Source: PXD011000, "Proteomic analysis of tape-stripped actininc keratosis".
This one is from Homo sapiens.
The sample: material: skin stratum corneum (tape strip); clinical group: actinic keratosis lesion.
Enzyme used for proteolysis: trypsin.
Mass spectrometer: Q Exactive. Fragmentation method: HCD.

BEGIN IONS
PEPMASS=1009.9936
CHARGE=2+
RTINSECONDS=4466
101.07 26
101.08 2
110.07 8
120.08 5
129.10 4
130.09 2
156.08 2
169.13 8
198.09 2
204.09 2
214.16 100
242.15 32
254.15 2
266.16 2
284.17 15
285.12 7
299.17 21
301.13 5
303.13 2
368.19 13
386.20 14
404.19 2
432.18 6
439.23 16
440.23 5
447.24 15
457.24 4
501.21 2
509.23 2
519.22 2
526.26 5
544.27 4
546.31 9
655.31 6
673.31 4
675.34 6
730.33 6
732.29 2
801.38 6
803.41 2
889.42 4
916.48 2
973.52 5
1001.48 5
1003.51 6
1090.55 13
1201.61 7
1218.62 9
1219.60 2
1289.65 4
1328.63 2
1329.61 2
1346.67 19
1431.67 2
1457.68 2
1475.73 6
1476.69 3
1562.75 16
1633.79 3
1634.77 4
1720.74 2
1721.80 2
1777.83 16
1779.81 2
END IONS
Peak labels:
ion	m/z
a1+	101.07
immonium H	110.07
y1-H2O+	129.10
y1-NH3+	130.09
a2+	214.16
b2+	242.15
y2-H2O+	266.16
y2+	284.17
int(QSS-H2O)	285.12
b3+	299.17
int(YH)	301.13
int(QSS)	303.13
b4-H2O+	368.19
b4+	386.20
b5-H2O+	439.23
y3+	447.24
b5+	457.24
b6-H2O+	526.26
b6+	544.27
y4+	546.31
b7-H2O+	655.31
b7+	673.31
y5+	675.34
b8+	730.33
b9+	801.38
y6+	803.41
y17++	889.42
y7+	916.48
prec-NH3++	1001.48
y8+	1003.51
y9+	1090.55
y10-NH3+	1201.61
y10+	1218.62
y11+	1289.65
y12+	1346.67
y13-H2O+	1457.68
y13+	1475.73
y14+	1562.75
y15+	1633.79
y17+	1777.83
Rank 1: [+57.0215]-AIGSASEGAQSSLQEVYHK
Assignment confidence: 0.70